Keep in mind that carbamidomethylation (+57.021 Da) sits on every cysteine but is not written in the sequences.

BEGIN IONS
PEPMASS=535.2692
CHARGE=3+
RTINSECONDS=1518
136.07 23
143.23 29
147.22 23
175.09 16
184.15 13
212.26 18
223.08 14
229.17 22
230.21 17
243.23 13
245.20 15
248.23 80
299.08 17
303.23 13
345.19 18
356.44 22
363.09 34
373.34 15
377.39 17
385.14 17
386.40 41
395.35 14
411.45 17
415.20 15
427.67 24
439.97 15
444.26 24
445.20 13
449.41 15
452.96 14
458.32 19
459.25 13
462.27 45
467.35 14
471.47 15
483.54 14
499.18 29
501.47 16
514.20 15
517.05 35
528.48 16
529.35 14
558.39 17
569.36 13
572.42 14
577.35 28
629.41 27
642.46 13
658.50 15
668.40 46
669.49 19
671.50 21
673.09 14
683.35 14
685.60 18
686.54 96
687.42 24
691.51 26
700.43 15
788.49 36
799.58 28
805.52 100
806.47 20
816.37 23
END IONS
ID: KVQTGDGINNDVDTK [0.99]
Monoisotopic mass: 1602.7849 Da
Mass error: +0.5 ppm
Bond coverage: 10 of 14
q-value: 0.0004
Precursor neutral mass: 1602.786 Da
Order taken from the database: K1-Q3, T4-D6
Identified fragments:
- 805.52: y7+
- 686.54: b7+
- 248.23: y2+
- 462.27: y4+
- 363.09: y3+
- 577.35: y5+
- 799.58: b8+
- 629.41: b6+
- 691.51: y6+
- 687.42: b7+ iso1
- 147.22: y1+
- 356.44: b3+
- 806.47: y7+ iso1

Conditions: Protein cleavage by trypsin. Fragmented using HCD. Fragment m/z values are accurate only to about 0.5.